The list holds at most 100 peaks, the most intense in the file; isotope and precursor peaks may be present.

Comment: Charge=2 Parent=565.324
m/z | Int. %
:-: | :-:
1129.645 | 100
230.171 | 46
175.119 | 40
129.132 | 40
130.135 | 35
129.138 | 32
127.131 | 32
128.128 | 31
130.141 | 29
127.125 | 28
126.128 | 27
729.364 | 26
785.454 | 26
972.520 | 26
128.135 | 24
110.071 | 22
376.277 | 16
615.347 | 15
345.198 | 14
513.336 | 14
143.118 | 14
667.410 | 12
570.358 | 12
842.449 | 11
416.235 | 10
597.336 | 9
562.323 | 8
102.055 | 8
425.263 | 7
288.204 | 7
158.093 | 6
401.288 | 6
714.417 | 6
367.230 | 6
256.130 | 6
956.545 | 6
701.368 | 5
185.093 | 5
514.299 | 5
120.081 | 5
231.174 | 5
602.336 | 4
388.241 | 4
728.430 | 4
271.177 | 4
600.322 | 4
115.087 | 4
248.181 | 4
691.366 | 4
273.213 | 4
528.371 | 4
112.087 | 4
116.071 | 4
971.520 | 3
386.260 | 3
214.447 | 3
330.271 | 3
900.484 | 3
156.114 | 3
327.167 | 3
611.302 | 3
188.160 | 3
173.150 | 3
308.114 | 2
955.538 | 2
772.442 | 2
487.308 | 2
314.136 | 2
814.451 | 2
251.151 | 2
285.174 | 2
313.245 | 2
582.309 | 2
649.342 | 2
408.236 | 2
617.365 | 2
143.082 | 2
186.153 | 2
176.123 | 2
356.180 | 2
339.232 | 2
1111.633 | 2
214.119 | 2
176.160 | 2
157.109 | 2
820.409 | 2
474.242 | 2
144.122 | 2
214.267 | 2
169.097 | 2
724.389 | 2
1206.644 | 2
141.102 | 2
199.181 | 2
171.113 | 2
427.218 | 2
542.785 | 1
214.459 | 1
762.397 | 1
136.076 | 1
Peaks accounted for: 102.055: immonium E, 112.087: immonium R-NH3, 126.128: reporter, 127.125: reporter, 127.131: reporter, 128.128: reporter, 128.135: reporter, 129.132: reporter, 129.138: reporter, 130.135: reporter, 130.141: reporter, 157.109: y1-H2O, 158.093: y1-NH3, 175.119: y1, 176.123: y1 isotope, 230.171: intact tag, 231.174: intact tag isotope, 256.130: int APS, 271.177: y2-NH3, 288.204: y2, 314.136: int PSE, 345.198: b1, 388.241: a2, 401.288: y3, 416.235: b2, 427.218: int PSEL, 582.309: b4-H2O, 600.322: b4, 617.365: y5, 701.368: a5, 714.417: y6, 729.364: b5, 785.454: y7, 814.451: a6, 842.449: b6, 955.538: b7, 1129.645: prec
Peptide matches:
1) [TMT6plex]-DAPSELLR [confident]
Chemical formula: C46[13C]4H85N12[15N]O16
Matched intensity: 68%
Backbone bonds with an ion: 7 of 7
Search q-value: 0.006
From protein: DnaJ homolog subfamily C member 12 (DNAJC12, Q9UKB3)

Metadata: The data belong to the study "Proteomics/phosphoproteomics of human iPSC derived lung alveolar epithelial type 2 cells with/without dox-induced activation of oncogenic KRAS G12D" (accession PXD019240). Species: Homo sapiens. Sample conditions: strain: iPSC line with NKX2-1 GFP and SFTPC tdTomato reporters; material: iPSC-derived alveolar epithelial type 2 cells; genotype: doxycycline-inducible KRAS G12D in AAVS1; extract: whole proteome; tmt mix: doxycycline vs vehicle. The peptides come from proteins digested with trypsin. These spectra were measured on Q Exactive HF-X. Fragments with a clear isotope pattern were recalculated as singly charged ions.